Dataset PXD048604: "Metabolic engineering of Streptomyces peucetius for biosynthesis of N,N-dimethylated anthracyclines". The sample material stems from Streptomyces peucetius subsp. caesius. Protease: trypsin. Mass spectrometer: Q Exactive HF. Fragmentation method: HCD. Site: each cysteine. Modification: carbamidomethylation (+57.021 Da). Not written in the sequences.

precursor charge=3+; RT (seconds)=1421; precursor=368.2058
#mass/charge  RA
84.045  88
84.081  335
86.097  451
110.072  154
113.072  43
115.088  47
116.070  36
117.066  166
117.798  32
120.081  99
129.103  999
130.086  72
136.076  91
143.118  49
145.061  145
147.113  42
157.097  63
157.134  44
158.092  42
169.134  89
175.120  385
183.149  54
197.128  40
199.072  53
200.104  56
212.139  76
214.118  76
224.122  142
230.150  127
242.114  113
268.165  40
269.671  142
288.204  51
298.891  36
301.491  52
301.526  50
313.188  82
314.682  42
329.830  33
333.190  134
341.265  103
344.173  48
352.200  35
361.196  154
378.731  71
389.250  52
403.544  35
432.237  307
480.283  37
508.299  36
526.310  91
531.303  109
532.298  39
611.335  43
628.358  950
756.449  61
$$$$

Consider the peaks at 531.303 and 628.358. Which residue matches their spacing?
Gap: 97.055 | Match: proline (P) | Residue mass: 97.053

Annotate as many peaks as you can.
84.081 [immonium K-NH3], 117.066 [a2], 145.061 [b2], 158.092 [y1-NH3], 175.120 [y1], 268.165 [internal PVA], 314.682 [y5^2], 344.173 [y2-NH3], 361.196 [y2], 378.731 [y6^2], 432.237 [y3], 531.303 [y4], 611.335 [y5-NH3], 628.358 [y5], 756.449 [y6]

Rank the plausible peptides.
SGTTKPVAWR (prob. 99%)

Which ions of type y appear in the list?
y1, y2, y3, y4, y5 and y6.

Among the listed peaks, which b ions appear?
b2.

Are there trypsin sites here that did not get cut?
No missed cleavages.

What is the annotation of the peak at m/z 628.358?
The peak at m/z 628.358 comes from y5, that is, the last 5 residues (PVAWR), charge 1+.